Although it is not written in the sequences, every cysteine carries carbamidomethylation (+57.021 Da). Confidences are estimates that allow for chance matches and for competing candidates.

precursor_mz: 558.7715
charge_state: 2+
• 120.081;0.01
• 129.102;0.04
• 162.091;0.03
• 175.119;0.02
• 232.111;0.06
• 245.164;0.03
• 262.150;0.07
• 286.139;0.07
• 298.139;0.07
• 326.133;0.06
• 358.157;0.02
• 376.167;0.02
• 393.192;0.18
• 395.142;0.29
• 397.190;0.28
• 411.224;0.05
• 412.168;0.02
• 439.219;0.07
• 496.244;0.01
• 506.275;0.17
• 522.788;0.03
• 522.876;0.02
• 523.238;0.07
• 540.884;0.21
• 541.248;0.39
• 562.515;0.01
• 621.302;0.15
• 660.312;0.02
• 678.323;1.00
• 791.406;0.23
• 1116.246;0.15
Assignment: [Gln->pyro-Glu]-QDVLGDLMSR, almost certain
Modified residues: cyclisation to pyroglutamate on the N-terminus | Elemental formula: C46H77N13O17S | Monoisotopic mass: 1115.5281 Da | Backbone bonds with an ion: 7 of 9 | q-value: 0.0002 | Precursor neutral mass: 1115.528 Da | Order not fixed by the main ion series: Q1-V3
Peak assignments:
y1	175.119
y2	262.150
int(LGD)	286.139
a3	298.139
b3	326.133
y3-NH3	376.167
y3	393.192
a4	411.224
b4	439.219
b5	496.244
y4	506.275
y5	621.302
y6-H2O	660.312
y6	678.323
y7	791.406

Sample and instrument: Enzyme used for proteolysis: trypsin. The instrument was Orbitrap Fusion Lumos. Processing: isotope clusters collapsed and converted to charge 1; other peaks left as measured.